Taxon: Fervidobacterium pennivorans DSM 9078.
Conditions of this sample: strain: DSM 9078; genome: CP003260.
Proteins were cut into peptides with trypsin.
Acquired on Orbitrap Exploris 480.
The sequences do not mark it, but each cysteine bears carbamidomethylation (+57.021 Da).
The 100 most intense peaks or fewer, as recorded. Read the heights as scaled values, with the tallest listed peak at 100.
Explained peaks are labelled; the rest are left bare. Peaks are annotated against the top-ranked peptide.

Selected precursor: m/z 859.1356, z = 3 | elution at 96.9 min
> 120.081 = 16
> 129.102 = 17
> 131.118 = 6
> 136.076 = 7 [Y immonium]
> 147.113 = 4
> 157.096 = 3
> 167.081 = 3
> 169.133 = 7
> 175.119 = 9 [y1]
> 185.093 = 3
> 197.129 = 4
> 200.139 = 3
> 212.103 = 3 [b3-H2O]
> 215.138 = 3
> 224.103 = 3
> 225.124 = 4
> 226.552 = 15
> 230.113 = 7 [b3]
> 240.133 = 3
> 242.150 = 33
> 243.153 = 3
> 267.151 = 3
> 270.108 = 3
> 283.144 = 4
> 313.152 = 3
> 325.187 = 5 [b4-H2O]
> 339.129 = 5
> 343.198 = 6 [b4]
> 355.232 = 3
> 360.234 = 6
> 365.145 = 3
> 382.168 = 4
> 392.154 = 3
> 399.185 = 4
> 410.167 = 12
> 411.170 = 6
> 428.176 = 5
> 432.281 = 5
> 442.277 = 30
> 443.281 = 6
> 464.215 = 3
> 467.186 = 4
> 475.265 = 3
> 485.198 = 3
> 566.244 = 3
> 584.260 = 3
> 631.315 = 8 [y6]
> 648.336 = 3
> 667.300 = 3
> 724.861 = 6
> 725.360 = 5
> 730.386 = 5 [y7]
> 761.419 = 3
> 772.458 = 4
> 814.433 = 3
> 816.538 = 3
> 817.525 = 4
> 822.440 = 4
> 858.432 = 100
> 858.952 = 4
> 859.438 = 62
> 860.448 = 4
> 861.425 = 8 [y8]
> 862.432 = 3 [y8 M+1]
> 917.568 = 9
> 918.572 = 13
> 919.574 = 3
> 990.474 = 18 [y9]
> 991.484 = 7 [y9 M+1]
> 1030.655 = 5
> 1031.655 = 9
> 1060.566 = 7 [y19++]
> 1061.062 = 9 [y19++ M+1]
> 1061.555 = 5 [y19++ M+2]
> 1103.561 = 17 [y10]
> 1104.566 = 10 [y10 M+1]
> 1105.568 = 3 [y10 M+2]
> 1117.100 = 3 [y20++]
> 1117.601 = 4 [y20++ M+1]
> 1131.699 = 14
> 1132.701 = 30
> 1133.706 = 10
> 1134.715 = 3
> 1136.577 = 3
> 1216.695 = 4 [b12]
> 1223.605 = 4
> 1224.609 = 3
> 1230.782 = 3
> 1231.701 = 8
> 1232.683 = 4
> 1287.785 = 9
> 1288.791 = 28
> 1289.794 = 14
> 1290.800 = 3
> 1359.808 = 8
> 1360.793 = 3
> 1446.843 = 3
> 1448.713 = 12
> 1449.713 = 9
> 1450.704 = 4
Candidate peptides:
- GATLIGKGYEIIQKIEMVGNDVAR, confident, 99%
Calculated mass: 2574.3840 Da
Mass error: +0.4 ppm
Bond coverage: 10 of 23
Protein: Zn-dependent protease-like protein (Ferpe_1909, H9UEL5)
Location: 409-432
Organism: Fervidobacterium pennivorans
Stretches of unproven order: G1-T3, G6-I12, Q13-K14, G19-A23
Likely also present: DGPSAGVTITTALVSVVK (2+), giving 147.113 = y1, 270.108 = b3, 428.176 = b5, 432.281 = y4, 485.198 = b6, 917.568 = y9, 1030.655 = y10, 1131.699 = y11, 1287.785 = y13